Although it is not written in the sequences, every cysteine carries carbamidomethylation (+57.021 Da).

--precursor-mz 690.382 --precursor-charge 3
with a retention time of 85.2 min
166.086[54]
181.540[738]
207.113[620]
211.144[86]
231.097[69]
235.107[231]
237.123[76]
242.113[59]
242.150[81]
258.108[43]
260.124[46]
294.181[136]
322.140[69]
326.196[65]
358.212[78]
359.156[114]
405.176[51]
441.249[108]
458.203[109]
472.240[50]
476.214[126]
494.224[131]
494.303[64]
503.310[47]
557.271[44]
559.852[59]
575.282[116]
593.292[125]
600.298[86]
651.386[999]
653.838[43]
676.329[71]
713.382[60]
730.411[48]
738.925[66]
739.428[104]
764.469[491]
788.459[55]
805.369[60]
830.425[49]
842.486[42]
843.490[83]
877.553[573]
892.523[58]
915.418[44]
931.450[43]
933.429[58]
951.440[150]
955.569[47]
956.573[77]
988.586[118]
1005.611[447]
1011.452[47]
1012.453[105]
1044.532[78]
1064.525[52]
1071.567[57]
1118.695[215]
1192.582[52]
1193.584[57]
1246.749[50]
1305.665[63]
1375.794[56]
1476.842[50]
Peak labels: 294.18 -> y2 +FK, 441.25 -> y3 +F, 651.39 -> y5 +PL, 326.20 -> y5^2+, 764.47 -> y6 +L, 877.55 -> y7 +L, 1005.61 -> y8 +Q, 503.31 -> y8^2+, 1118.70 -> y9 +L, 559.85 -> y9^2+, 1246.75 -> y10 +Q, 1375.79 -> y11 +E, 1476.84 -> y12 +T, 738.93 -> y12^2+, 788.46 -> y13^2+ +V, 235.11 -> b2 +SF, 322.14 -> b3 +S, 494.22 -> b5 +TA, 593.29 -> b6 +V, 951.44 -> b9 +TEQ, 1064.53 -> b10 +L, 1192.58 -> b11 +Q, 1305.67 -> b12 +L, 988.59 -> y8-NH3, 730.41 -> y12-NH3^2+, 405.18 -> b4-H2O, 476.21 -> b5-H2O, 575.28 -> b6-H2O, 676.33 -> b7-H2O, 805.37 -> b8-H2O, 933.43 -> b9-H2O, 207.11 -> a2, 211.14 -> int LP, 231.10 -> int TE, 242.11 -> int STA-H2O, 242.15 -> int QL, 258.11 -> int EQ, 260.12 -> int STA, 358.21 -> int PLF, 359.16 -> int TEQ, 472.24 -> int TEQL, 739.43 -> y12^2+ isotope, 1193.58 -> b11 isotope
Likeliest peptide: SFSTAVTEQLQLLPLFFK, 0.99
Theoretical neutral mass: 2068.1245 Da; Matched intensity: 76%; Bonds covered: 13 of 17; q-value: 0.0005; Measured neutral mass: 2068.124 Da

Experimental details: Organism(s): Homo sapiens. The sample: treatment: in situ SDA crosslinking with UV; fraction: SEC fraction 7. Proteins were subjected to digestion with trypsin. Mass spectrometer: Orbitrap Eclipse.